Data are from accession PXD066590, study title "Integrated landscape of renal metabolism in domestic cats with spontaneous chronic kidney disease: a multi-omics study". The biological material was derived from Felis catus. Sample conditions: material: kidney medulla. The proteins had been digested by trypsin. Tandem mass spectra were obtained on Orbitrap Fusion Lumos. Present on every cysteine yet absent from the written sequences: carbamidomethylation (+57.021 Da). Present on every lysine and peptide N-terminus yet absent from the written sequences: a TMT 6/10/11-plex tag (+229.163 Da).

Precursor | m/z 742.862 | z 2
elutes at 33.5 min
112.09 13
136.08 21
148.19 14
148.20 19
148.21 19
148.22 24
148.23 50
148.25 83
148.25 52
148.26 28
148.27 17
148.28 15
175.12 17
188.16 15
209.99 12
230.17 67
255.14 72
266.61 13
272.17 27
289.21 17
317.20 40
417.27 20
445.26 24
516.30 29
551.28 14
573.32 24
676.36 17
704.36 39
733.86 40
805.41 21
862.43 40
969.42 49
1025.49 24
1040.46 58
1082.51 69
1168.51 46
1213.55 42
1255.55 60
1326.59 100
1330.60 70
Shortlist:
1. SQAGMTGYGMPR (99%)
Mods: only the fixed ones; Formula: C59[13C]4H102N17[15N]O19S2; Backbone bonds with an ion: 11 of 11; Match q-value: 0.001; Measured neutral mass: 1483.709 Da; Residues whose order the peaks leave open: none
Peak annotations:
| m/z | ion |
|---|---|
| 175.12 | y1 |
| 272.17 | y2 |
| 969.42 | y9 |
| 1040.46 | y10 |
| 1168.51 | y11 |
| 317.20 | b1 |
| 445.26 | b2 |
| 516.30 | b3 |
| 573.32 | b4 |
| 704.36 | b5 |
| 805.41 | b6 |
| 862.43 | b7 |
| 1025.49 | b8 |
| 1082.51 | b9 |
| 1213.55 | b10 |
| 255.14 | y2-NH3 |
| 289.21 | a1 |
| 417.27 | a2 |
| 676.36 | a5 |
| 733.86 | precursor-H2O++ |
| 112.09 | R-NH3 immonium |
| 136.08 | Y immonium |
| 230.17 | cleaved tag |